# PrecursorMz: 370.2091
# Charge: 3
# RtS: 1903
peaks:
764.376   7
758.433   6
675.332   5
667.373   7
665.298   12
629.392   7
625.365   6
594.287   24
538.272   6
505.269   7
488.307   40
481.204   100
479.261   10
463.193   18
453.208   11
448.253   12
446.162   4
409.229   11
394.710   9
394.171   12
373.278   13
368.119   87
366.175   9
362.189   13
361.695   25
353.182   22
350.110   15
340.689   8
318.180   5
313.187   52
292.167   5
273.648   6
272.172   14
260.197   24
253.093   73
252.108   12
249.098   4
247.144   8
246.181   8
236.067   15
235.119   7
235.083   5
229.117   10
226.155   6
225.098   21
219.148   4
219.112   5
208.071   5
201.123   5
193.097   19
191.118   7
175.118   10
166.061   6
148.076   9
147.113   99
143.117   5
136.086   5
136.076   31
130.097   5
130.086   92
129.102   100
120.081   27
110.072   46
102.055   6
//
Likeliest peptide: VGGHEGAGVVVK, 99%
Formula: C48H81N15O15; Monoisotopic mass: 1107.6037 Da; Intensity explained: 33%; Bond coverage: 9 of 11; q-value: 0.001; Specificity: one end was not made by the enzyme; Stretches of unproven order: G6-G8
Annotated peaks: 102.055 immonium E, 110.072 immonium H, 129.102 a2, 130.086 y1-NH3, 147.113 y1, 246.181 y2, 252.108 internal GGH, 318.180 y10^3+, 448.253 y9^2+, 505.269 y11^2+, 629.392 y7, 665.298 b8, 758.433 y8, 764.376 b9

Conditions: The protease here was trypsin. The spectra were recorded with HCD fragmentation.